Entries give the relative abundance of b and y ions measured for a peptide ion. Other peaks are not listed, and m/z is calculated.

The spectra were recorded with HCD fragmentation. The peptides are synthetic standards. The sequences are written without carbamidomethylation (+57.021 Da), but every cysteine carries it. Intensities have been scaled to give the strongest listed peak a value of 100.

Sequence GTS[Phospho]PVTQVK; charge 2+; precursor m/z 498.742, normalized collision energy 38
147.113 [25] y1+, 159.076 [13] b2+, 246.181 [27] y2+, 326.075 [5] b3+, 336.208 [61] y6++, 374.240 [10] y3+, 475.287 [100] y4+, 574.356 [51] y5+
671.409 [56] y6+, 838.407 [2] y7+

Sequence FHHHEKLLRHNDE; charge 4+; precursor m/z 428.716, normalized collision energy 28
148.060 [26] y1+, 263.087 [9] y2+, 280.130 [5] b4++, 285.135 [49] b2+, 344.651 [5] b5++, 385.204 [1] y9+++, 400.225 [2] b9+++, 408.699 [6] b6++
422.194 [15] b3+, 430.890 [20] y10+++, 445.911 [11] b10+++, 448.733 [4] y7++, 465.241 [4] b7++, 476.576 [47] y11+++, 483.925 [16] b11+++, 512.780 [9] y8++
522.262 [100] y12+++, 577.302 [10] y9++, 599.833 [5] b9++, 645.831 [10] y10++, 670.290 [2] y5+, 714.361 [5] y11++, 783.374 [3] y6+, 896.458 [3] y7+

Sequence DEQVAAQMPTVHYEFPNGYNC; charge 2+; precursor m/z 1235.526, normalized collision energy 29
179.048 [12] y1+, 245.077 [20] b2+, 293.091 [43] y2+, 373.135 [100] b3+, 456.155 [5] y3+, 472.204 [54] b4+, 513.176 [7] y4+, 543.241 [40] b5+
614.278 [43] b6+, 627.219 [3] y5+, 724.272 [94] y6+, 742.337 [21] b7+, 871.340 [35] y7+, 873.377 [27] b8+, 1170.546 [4] b11+, 1300.505 [19] y10+
1307.605 [5] b12+, 1399.574 [5] y11+, 1470.668 [6] b13+, 1500.621 [4] y12+, 1597.674 [73] y13+, 1599.711 [23] b14+, 1728.714 [23] y14+, 1746.779 [42] b15+
1957.875 [6] b17+, 1998.847 [11] y17+

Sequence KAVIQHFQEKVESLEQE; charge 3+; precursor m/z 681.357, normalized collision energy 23
148.060 [33] y1+, 276.119 [56] y2+, 719.396 [22] b12++, 819.454 [44] b14++, 883.975 [100] b15++, 948.005 [33] b16++, 957.484 [22] y16++